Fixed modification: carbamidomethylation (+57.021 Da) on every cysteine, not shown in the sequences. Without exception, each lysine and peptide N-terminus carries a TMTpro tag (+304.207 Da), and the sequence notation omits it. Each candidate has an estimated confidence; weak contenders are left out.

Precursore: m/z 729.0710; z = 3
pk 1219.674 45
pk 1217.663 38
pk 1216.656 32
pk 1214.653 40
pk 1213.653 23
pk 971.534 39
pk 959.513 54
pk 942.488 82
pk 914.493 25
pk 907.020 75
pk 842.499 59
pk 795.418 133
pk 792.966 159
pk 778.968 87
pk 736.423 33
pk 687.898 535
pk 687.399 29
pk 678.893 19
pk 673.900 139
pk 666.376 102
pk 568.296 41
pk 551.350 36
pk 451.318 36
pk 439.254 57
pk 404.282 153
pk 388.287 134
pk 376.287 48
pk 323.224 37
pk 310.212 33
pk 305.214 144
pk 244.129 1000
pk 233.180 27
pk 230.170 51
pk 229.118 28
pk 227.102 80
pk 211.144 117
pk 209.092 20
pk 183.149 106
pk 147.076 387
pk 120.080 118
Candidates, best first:
  VFDEFKPLVEEPQ	99%
Modified residues: only the fixed ones
Chemical formula: C90[13C]14H159N17[15N]4O29
Precursor error: -2.4 ppm
Share of listed intensity explained: 82%
Backbone bonds with an ion: 12 of 12
Taxon: Homo sapiens
Neutral mass: 2184.191 Da
Termini: one end was not made by the enzyme
Order not fixed by the main ion series: none
Labelled peaks:
y(2)	244.129
b(6)++	687.898
y(1)	147.076
b(8)++	792.966
b(1)	404.282
tag ion	305.214
b(4)	795.418
F immonium	120.080
int(PL)	211.144
int(PL-CO)	183.149
b(3)	666.376
b(5)	942.488
y(2)-NH3	227.102
b(10)++	907.020
b(9)++	842.499
int(PLVE)	439.254
a(1)	376.287
int(PLVEE)	568.296
b(11)++	971.534
b(2)	551.350
b(7)++	736.423
int(PLV)	310.212
int(VE)	229.118
a(5)	914.493
b(6)-H2O++	678.893

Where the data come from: The sample originates from Homo sapiens. enzyme=trypsin. Fragmentation: HCD; instrument: Orbitrap Exploris 480.